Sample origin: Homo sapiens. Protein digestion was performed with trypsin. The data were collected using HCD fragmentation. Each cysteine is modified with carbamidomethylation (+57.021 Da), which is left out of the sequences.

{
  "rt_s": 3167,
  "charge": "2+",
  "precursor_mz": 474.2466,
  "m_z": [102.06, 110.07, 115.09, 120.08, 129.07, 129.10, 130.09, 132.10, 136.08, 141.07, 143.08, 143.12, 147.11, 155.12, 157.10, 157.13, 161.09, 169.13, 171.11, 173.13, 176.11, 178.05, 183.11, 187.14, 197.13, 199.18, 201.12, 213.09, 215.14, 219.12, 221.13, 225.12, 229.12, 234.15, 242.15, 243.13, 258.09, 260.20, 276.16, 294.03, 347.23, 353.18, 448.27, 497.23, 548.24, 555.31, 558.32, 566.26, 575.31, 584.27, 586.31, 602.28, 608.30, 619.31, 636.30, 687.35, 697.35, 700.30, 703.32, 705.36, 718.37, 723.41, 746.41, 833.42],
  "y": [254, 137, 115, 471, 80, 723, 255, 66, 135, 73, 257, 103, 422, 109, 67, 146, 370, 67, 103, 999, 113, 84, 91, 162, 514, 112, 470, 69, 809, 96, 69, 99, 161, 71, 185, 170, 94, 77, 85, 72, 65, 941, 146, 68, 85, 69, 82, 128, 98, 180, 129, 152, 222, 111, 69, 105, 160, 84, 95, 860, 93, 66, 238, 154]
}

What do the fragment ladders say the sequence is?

The precursor appears at m/z 474.2466 with charge 2+; its neutral mass is 946.479 Da.

y ladder, read from the C-terminal end, beginning with water plus a proton (19.018):
y1 147.11: +128.09 = K
y2 260.20: +113.09 = L/I
y3 347.23: +87.03 = S
y4 448.27: +101.04 = T
y5 608.30: +160.03 = C(+57.02)
y6 705.36: +97.06 = P
Gap from the last y ion to MH+: 242.13 = a gap that may be E + L/I, or K + N (this step gives no order)

Sequence with mass gaps: [242.13 Da]PCTSLK. Leu and Ile weigh the same, so both are written L.

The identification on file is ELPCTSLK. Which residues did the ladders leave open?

242.13: EL, 242.127 by calculation
Its calculated mass is 946.479 Da, and the precursor gives 946.479.

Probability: 99%
Matched peaks: y1 (147.11); y2 (260.20); y3 (347.23); y4 (448.27); y5 (608.30); y6 (705.36); y6^2 (353.18); b2 (243.13); y1-18 (129.10); y1-17 (130.09); y6-18 (687.35); b2-18 (225.12); a1 (102.06); a2 (215.14)